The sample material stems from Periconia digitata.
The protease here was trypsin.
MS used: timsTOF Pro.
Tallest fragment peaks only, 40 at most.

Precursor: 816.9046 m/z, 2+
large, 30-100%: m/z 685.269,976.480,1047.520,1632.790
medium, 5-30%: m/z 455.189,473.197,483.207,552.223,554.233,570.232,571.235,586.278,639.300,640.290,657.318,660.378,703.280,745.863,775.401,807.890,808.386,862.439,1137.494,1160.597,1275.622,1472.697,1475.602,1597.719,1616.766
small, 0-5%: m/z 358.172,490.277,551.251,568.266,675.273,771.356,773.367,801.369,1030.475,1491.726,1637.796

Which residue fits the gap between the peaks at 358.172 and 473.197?
With a residue mass of 115.027, aspartate (D) matches the gap of 115.025.

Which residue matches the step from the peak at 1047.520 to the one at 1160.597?
Between the peaks lies a gap of 113.077, matching leucine or isoleucine (L/I), for which the residue mass is 113.084.

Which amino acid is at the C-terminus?
Arginine, symbol R.

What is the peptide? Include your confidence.
#1 AANTDLANSDGLMLAR	99%

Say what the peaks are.
1632.790 = p; 976.480 = y9; 1047.520 = y10; 808.386 = p-NH3^2; 862.439 = y8; 640.290 = b7-NH3; 807.890 = p-H2O^2; 586.278 = b6; 657.318 = b7; 775.401 = y7; 1472.697 = y14-H2O; 660.378 = y6; 745.863 = y14^2; 1275.622 = y12; 1160.597 = y11; 473.197 = b5; 455.189 = b5-H2O; 639.300 = b7-H2O; 1030.475 = y10-NH3; 490.277 = y4; 358.172 = b4; 771.356 = b8; 568.266 = b6-H2O

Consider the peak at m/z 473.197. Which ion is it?
The ion b5 gives the peak at m/z 473.197; it corresponds to the first 5 residues (AANTD), charge 1+.

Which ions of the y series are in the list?
y4, y6, y7, y8, y9, y10, y11, y12 and y14.

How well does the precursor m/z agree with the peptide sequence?
The expected m/z is 816.9041, making the error +0.6 ppm.